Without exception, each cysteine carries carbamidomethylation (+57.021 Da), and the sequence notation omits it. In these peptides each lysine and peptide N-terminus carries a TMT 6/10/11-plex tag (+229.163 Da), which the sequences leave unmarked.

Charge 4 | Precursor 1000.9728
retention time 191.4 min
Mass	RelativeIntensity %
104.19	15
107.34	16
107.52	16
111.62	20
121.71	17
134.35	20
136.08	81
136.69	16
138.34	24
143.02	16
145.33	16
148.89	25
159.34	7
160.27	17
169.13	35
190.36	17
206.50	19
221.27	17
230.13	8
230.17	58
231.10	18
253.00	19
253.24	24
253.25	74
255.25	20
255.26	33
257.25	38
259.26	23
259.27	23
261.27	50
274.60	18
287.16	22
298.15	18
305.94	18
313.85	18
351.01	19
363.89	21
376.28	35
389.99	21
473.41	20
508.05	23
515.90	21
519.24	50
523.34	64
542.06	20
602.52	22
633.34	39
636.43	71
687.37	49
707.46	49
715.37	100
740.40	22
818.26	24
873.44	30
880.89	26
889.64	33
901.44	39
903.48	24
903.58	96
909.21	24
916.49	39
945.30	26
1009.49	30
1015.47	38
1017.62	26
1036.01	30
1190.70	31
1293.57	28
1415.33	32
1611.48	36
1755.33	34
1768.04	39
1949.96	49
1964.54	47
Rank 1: ECPVWNYDGSSTYQAEGSNSDMYLNPVAIFK, highly likely
Mods: only the fixed ones; Elemental formula: C172[13C]8H264N40[15N]2O57S2; Precursor mass error: -2.0 ppm; Taxon: Mytilus galloprovincialis; Neutral mass: 3999.862 Da; Residues whose order the peaks leave open: E1-C2, P3-V4, Y7-D8, G9-L24, P26-V27
What each peak is:
136.08 immonium Y
230.17 whole tag
376.28 y1
519.24 b2
523.34 y2
636.43 y3
687.37 a4
707.46 y4
715.37 b4
901.44 b5
903.58 y6
1015.47 b6
1017.62 y7
1293.57 b8

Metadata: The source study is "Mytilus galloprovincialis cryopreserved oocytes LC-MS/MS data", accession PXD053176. The sample analysed here came from Mytilus galloprovincialis. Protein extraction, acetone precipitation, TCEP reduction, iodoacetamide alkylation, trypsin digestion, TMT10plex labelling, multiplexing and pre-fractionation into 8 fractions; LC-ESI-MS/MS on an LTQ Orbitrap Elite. Recorded for this sample: material: oocytes; multiplexed conditions: seawater control, DMSO 1.5 M, ethylene glycol 1.5 M, each cryoprotectant with flash freezing or monitored slow freezing; fraction: 5. Enzyme used for proteolysis: trypsin. Which instrument? LTQ Orbitrap Elite.